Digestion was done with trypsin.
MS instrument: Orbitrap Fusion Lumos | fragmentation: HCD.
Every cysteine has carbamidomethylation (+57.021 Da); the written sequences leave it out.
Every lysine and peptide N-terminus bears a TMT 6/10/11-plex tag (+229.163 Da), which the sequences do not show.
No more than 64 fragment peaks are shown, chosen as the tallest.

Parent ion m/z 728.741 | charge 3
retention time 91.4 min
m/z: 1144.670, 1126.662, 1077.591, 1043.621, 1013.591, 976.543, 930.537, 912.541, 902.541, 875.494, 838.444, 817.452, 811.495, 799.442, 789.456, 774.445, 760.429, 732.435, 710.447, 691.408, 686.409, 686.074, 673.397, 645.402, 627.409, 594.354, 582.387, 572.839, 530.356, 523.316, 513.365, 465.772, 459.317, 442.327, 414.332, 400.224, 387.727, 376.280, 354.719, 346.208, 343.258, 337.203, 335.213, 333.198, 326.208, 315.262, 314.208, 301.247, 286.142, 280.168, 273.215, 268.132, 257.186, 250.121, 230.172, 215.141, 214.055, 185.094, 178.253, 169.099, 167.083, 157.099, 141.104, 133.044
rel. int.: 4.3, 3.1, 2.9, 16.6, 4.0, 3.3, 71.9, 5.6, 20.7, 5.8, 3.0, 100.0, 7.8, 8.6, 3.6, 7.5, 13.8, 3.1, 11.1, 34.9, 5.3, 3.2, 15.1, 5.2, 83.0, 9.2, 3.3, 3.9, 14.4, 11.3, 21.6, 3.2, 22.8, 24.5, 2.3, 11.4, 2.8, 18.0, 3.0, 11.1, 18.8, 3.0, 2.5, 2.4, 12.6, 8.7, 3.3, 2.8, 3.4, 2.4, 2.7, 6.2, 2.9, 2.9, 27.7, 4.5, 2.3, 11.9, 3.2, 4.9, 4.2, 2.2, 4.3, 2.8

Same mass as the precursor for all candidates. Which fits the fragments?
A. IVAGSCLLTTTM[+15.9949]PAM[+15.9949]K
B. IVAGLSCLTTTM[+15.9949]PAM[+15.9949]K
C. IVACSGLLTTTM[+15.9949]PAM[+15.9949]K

The answer is C. b and y ions that find a matching peak: 13 for A, 12 for B and 15 for C.

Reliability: 0.99
Annotated peaks: 376.28 y1, 523.32 y2, 594.35 y3, 691.41 y4, 346.21 y4++, 838.44 y5, 343.26 b1, 442.33 b2, 513.37 b3, 673.40 b4, 760.43 b5, 817.45 b6, 930.54 b7, 1043.62 b8, 1144.67 b9, 459.32 y2-CH4SO, 530.36 y3-CH4SO, 627.41 y4-CH4SO, 314.21 y4-CH4SO++, 774.45 y5-CH4SO, 875.49 y6-CH4SO, 976.54 y7-CH4SO, 1077.59 y8-CH4SO, 799.44 b6-H2O, 1126.66 b9-H2O, 315.26 a1, 414.33 a2, 645.40 a4, 732.44 a5, 789.46 a6, 902.54 a7, 141.10 internal PA-CO, 169.10 internal PA, 215.14 internal LT, 133.04 immonium C(cam), 230.17 cleaved tag